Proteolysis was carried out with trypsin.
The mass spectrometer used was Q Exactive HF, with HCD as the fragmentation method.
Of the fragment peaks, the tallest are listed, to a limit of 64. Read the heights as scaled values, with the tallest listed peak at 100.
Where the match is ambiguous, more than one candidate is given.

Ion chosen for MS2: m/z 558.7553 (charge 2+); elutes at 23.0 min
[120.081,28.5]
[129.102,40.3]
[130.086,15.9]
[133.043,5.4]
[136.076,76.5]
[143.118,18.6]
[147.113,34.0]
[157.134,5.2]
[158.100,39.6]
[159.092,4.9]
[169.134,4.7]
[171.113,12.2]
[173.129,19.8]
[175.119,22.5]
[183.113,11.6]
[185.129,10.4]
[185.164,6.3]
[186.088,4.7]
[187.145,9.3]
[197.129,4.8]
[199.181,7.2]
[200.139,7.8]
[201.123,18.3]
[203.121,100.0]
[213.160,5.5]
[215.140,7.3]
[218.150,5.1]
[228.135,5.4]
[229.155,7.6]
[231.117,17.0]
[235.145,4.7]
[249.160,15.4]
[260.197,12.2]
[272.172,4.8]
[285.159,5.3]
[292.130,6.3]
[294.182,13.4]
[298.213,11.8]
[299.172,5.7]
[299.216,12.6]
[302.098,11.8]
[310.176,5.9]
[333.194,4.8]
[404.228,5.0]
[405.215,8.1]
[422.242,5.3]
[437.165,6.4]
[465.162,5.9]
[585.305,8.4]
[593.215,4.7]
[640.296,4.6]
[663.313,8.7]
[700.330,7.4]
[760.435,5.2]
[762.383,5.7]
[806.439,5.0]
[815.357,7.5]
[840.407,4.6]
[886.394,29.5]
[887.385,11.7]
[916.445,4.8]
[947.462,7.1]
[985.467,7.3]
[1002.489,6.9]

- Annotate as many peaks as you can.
  imm F	120.081
y1-H2O	129.102
y1-NH3	130.086
imm Y	136.076
int. VA-CO	143.118
y1	147.113
int. VA	171.113
a2	203.121
b2	231.117
int. YQ	292.130
y2	294.182
int. ADD	302.098
y3-H2O	404.228
y3-NH3	405.215
y3	422.242
int. ADDY	465.162
y4	585.305
y5	700.330
y6	815.357
y7	886.394
y8	985.467

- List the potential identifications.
  MVADDYQFK
P(correct): 99%

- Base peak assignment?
  At m/z 203.121 the ion is a2, which denotes the first 2 residues (MV), charge 1+, minus CO.

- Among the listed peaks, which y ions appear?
  y1, y2, y3, y4, y5, y6, y7 and y8.

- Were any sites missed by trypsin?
  There are none.

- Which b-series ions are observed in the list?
  b2.